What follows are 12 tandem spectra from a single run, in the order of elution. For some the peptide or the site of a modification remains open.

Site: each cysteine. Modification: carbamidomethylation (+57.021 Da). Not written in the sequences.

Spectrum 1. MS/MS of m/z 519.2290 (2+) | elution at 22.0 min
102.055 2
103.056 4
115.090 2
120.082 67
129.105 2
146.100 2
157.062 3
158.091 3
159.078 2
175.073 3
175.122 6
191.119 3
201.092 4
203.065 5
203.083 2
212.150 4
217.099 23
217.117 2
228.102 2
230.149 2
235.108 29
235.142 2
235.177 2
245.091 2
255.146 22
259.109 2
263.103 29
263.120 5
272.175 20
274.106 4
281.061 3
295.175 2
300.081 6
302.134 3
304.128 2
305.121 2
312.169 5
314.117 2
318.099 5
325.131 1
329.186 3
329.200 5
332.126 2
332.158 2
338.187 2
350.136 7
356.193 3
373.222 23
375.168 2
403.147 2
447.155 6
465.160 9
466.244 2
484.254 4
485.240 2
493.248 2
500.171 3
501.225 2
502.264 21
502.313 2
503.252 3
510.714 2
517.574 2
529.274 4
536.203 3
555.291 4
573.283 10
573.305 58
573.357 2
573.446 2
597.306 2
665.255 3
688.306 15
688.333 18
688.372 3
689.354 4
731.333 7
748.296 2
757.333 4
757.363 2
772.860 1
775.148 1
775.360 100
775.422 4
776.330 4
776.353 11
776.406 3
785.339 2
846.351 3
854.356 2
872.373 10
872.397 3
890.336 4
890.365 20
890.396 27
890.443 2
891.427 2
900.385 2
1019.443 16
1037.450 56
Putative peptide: FDSDAETPR
Estimated confidence: 99%
Modifications: none
Observed mass: 1036.443 Da
Stretches of unproven order: none
Peak assignments:
m/z 102.055: imm E
m/z 120.082: imm F
m/z 158.091: y1-NH3+
m/z 175.122: y1+
m/z 235.108: a2+
m/z 245.091: b2-H2O+
m/z 255.146: y2-NH3+
m/z 263.103: b2+
m/z 272.175: y2+
m/z 274.106: internal-SDA
m/z 318.099: internal-DSD
m/z 332.126: b3-H2O+
m/z 350.136: b3+
m/z 356.193: y3-NH3+
m/z 373.222: y3+
m/z 403.147: internal-SDAE
m/z 447.155: b4-H2O+
m/z 465.160: b4+
m/z 484.254: y4-H2O+
m/z 485.240: y4-NH3+
m/z 502.264: y4+
m/z 510.714: precursor-NH3++
m/z 536.203: b5+
m/z 555.291: y5-H2O+
m/z 573.305: y5+
m/z 665.255: b6+
m/z 688.333: y6+
m/z 748.296: b7-H2O+
m/z 757.333: y7-H2O+
m/z 775.360: y7+
m/z 872.373: y8-H2O+
m/z 890.396: y8+

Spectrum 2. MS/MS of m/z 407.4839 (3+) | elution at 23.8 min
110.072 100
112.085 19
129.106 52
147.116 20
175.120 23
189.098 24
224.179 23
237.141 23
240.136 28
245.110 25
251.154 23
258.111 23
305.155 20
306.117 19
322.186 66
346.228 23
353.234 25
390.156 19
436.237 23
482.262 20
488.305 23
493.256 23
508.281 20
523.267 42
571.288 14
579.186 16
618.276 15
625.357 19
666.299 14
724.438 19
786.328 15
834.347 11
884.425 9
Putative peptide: not identified
Observed mass: 1219.430 Da

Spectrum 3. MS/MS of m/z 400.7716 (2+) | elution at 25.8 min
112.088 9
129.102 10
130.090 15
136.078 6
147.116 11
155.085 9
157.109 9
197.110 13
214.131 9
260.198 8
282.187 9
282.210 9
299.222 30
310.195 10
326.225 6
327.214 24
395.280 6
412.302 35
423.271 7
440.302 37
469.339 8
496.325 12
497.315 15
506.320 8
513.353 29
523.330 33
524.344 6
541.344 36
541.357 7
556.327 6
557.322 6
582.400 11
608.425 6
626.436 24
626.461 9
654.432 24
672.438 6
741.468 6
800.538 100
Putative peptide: RGILTLK
Estimated confidence: 80%
Next best: something unlisted 20%
Observed mass: 799.529 Da
Peak assignments:
m/z 112.088: imm R-NH3
m/z 129.102: y1-H2O+
m/z 214.131: b2+
m/z 260.198: y2+
m/z 299.222: a3+
m/z 327.214: b3+
m/z 412.302: a4+
m/z 423.271: b4-NH3+
m/z 440.302: b4+
m/z 513.353: a5+
m/z 523.330: b5-H2O+
m/z 541.344: b5+
m/z 626.436: y6-H2O+
m/z 654.432: b6+
m/z 800.538: precursor+

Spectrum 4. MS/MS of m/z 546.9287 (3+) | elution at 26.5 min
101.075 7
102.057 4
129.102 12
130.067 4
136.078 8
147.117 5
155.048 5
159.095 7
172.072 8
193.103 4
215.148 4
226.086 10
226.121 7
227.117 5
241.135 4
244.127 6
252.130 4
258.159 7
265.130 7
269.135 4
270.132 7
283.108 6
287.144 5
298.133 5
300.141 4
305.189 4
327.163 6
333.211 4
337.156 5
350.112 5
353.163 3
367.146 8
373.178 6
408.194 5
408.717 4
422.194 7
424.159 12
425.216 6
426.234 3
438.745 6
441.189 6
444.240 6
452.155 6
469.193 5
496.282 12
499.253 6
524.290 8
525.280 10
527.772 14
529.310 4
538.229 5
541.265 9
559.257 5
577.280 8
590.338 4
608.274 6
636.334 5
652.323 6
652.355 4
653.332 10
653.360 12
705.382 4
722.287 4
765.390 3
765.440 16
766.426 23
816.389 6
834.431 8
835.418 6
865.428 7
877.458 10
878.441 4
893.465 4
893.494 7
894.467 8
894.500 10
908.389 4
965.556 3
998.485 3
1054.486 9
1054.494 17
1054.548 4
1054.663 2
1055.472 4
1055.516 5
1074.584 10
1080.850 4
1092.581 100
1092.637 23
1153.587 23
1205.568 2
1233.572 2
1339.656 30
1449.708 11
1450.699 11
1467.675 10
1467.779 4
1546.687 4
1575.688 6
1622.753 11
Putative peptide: GNQWVGYEDKESVK
Estimated confidence: 99%
Modifications: none
Observed mass: 1637.764 Da
Stretches of unproven order: G1-N2, D9-E11, S12-K14
Peak assignments:
m/z 129.102: y1-H2O+
m/z 136.078: imm Y
m/z 155.048: b2-NH3+
m/z 172.072: b2+
m/z 283.108: b3-NH3+
m/z 333.211: y3+
m/z 444.240: y4-H2O+
m/z 499.253: y8++
m/z 541.265: precursor-NH3+++
m/z 577.280: y10++
m/z 705.382: y6+
m/z 834.431: y7+
m/z 1054.494: y9+
m/z 1153.587: y10+
m/z 1339.656: y11+
m/z 1449.708: y12-H2O+
m/z 1450.699: y12-NH3+

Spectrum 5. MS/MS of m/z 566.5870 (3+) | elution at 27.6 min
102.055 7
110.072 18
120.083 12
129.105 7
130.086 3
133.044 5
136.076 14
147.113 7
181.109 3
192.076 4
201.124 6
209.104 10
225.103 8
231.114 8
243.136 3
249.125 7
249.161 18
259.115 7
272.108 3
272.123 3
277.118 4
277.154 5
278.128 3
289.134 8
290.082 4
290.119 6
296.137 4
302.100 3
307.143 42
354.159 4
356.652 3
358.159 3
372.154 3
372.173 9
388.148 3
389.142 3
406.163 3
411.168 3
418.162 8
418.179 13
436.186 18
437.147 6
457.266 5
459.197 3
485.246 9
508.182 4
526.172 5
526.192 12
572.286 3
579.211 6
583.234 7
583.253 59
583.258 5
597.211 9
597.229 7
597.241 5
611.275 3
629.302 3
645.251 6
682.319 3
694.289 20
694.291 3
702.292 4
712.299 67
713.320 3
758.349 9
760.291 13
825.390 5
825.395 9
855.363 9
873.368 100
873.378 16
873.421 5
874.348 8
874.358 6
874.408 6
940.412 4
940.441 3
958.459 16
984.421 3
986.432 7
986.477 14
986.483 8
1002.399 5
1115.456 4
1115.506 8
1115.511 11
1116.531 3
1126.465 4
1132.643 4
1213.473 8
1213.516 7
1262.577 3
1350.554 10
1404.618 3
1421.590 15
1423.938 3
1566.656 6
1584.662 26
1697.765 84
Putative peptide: IYAHSGEDIEFECK
Estimated confidence: 99%
Modifications: only the fixed ones
Observed mass: 1696.739 Da
Stretches of unproven order: none
Peak assignments:
m/z 102.055: imm E
m/z 110.072: imm H
m/z 120.083: imm F
m/z 130.086: y1-NH3+
m/z 133.044: imm C(cam)
m/z 136.076: imm Y
m/z 147.113: y1+
m/z 181.109: internal-AH-CO
m/z 209.104: internal-AH
m/z 243.136: internal-IE
m/z 249.125: internal-EF-CO
m/z 249.161: a2+
m/z 277.118: internal-EF
m/z 277.154: b2+
m/z 289.134: y2-H2O+
m/z 290.082: internal-EC
m/z 290.119: y2-NH3+
m/z 296.137: internal-AHS
m/z 302.100: internal-GED
m/z 307.143: y2+
m/z 356.652: y5++
m/z 358.159: internal-EDI
m/z 388.148: internal-EFE-H2O
m/z 406.163: internal-EFE
m/z 418.179: y3-H2O+
m/z 436.186: y3+
m/z 437.147: internal-FEC
m/z 459.197: internal-YAHS
m/z 485.246: b4+
m/z 572.286: b5+
m/z 583.253: y4+
m/z 629.302: b6+
m/z 694.289: y5-H2O+
m/z 702.292: y12-H2O++
m/z 712.299: y5+
m/z 758.349: b7+
m/z 825.390: y6+
m/z 855.363: b8-H2O+
m/z 873.378: b8+
m/z 940.412: y7+
m/z 958.459: a9+
m/z 986.477: b9+
m/z 1115.506: b10+
m/z 1126.465: y9+
m/z 1213.516: y10+
m/z 1262.577: b11+
m/z 1350.554: y11+
m/z 1421.590: y12+
m/z 1566.656: y13-H2O+
m/z 1584.662: y13+

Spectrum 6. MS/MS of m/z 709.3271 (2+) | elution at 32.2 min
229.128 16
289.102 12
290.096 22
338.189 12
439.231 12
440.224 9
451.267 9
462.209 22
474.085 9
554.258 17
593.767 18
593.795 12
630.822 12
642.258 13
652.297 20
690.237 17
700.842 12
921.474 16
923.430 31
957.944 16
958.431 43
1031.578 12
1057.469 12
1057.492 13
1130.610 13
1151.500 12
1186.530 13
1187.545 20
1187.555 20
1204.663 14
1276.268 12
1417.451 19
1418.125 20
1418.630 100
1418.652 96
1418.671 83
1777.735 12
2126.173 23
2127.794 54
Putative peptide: no confident match
Observed mass: 1416.640 Da

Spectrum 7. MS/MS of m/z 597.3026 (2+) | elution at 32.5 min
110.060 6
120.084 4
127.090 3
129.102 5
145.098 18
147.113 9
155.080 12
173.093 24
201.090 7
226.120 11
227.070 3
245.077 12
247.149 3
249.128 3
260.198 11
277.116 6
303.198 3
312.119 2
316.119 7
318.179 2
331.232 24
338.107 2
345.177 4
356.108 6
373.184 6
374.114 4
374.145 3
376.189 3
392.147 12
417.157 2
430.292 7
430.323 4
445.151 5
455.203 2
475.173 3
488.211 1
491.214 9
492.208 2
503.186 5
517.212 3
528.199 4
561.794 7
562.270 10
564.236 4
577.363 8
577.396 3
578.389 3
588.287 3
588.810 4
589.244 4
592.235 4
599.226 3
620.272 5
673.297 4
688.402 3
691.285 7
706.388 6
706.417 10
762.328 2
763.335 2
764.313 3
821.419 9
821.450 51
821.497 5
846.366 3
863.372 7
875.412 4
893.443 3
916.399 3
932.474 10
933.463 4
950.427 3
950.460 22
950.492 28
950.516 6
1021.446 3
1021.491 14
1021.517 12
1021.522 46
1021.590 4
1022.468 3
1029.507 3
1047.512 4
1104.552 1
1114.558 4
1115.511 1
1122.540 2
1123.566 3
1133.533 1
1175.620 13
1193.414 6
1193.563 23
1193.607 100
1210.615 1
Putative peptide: not identified
Observed mass: 1192.591 Da

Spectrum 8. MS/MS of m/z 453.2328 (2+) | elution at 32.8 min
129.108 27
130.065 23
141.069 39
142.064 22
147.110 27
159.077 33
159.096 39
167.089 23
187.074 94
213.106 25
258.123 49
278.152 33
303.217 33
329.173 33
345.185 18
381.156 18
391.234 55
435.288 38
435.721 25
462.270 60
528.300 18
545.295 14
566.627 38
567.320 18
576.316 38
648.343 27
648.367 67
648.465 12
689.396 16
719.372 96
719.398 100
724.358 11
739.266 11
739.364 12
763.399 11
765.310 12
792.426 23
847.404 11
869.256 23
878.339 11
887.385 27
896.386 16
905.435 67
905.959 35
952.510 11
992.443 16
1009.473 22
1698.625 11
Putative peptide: GEAWALMK
Estimated confidence: 90%
Modifications: none
Observed mass: 904.451 Da
Stretches of unproven order: G1-E2
Peak assignments:
m/z 147.110: y1+
m/z 159.077: a2+
m/z 187.074: b2+
m/z 278.152: y2+
m/z 391.234: y3+
m/z 462.270: y4+
m/z 648.343: y5+
m/z 719.398: y6+

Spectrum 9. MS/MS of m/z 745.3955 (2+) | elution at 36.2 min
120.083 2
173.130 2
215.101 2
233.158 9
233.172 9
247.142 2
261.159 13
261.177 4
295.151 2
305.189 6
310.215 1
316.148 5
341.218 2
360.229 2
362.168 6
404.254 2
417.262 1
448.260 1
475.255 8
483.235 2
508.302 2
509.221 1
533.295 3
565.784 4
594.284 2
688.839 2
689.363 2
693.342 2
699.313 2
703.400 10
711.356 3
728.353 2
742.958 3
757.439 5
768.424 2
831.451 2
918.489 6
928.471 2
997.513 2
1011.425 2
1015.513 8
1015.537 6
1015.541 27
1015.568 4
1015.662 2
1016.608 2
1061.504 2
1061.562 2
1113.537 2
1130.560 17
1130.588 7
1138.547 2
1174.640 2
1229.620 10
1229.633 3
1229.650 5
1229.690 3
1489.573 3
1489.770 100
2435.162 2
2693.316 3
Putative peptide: LFVDPSQGLEVTGK
Estimated confidence: 99%
Modifications: none
Observed mass: 1488.776 Da
Stretches of unproven order: L1-F2, G8-L9, V11-K14
Peak assignments:
m/z 120.083: imm F
m/z 261.159: b2+
m/z 360.229: b3+
m/z 362.168: internal-FVD
m/z 404.254: y4+
m/z 475.255: b4+
m/z 533.295: y5+
m/z 565.784: y11++
m/z 703.400: y7+
m/z 831.451: y8+
m/z 918.489: y9+
m/z 997.513: y10-H2O+
m/z 1015.541: y10+
m/z 1113.537: y11-NH3+
m/z 1130.560: y11+
m/z 1229.633: y12+

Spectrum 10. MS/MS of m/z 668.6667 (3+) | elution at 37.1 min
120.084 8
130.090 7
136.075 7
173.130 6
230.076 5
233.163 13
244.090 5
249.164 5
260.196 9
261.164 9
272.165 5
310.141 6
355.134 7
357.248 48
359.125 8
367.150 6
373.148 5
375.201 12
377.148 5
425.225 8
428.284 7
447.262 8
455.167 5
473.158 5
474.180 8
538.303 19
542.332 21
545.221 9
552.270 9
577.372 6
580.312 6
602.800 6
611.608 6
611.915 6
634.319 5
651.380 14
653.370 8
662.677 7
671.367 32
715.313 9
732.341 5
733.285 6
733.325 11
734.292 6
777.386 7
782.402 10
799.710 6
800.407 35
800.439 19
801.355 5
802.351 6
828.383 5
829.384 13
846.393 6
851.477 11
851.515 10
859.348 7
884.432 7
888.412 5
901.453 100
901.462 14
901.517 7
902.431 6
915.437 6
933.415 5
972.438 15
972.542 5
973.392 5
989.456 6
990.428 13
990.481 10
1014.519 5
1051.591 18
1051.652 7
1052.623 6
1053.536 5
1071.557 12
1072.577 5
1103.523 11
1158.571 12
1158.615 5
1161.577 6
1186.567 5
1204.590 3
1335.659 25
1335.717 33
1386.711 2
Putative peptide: unknown
Observed mass: 2002.978 Da

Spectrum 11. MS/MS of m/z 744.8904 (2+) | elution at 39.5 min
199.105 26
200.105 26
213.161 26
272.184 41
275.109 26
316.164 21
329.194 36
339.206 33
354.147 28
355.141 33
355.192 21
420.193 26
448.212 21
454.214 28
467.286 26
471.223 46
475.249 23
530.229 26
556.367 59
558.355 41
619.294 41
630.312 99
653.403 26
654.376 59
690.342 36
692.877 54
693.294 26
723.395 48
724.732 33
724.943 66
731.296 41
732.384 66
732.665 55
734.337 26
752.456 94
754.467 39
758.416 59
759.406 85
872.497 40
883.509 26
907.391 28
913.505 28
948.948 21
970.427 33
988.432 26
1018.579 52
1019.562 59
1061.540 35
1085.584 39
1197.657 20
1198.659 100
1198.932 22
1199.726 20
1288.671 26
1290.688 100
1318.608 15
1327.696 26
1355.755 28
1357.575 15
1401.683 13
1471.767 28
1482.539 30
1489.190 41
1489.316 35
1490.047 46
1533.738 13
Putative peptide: AQGDVFIKPQLWS
Estimated confidence: 45%
Next best: something unlisted 55%
Observed mass: 1487.766 Da
Peak assignments:
m/z 200.105: b2+
m/z 354.147: b4-H2O+
m/z 471.223: b5+
m/z 630.312: y5+
m/z 758.416: y6+
m/z 1018.579: y8+
m/z 1197.657: b11+

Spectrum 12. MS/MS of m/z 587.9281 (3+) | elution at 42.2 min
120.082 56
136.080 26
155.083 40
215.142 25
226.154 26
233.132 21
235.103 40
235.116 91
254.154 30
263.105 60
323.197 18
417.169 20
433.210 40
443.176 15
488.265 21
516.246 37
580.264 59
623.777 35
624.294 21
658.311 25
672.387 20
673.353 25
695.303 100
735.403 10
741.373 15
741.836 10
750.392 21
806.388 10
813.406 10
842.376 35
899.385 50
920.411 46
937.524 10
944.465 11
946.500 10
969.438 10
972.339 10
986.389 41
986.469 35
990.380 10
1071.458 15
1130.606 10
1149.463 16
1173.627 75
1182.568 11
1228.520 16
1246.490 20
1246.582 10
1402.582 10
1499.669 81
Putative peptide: DFPGVPYSGFDFNDGK
Estimated confidence: 99%
Modifications: none
Observed mass: 1760.762 Da
Stretches of unproven order: D1-F2, P3-G4, Y7-S8, N13-K16
Peak assignments:
m/z 120.082: imm F
m/z 155.083: internal-PG
m/z 263.105: b2+
m/z 417.169: b4+
m/z 433.210: y4+
m/z 516.246: b5+
m/z 580.264: y5+
m/z 623.777: y11++
m/z 695.303: y6+
m/z 741.836: y14-NH3++
m/z 842.376: y7+
m/z 899.385: y8+
m/z 920.411: b9+
m/z 1149.463: y10+
m/z 1228.520: y11-H2O+
m/z 1499.669: y14+

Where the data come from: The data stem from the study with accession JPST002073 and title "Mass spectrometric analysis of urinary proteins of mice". The sample under study is from Mus musculus. Recorded for this sample: material: urine. The peptides result from digestion with trypsin. The instrument in this experiment was TripleTOF 5600.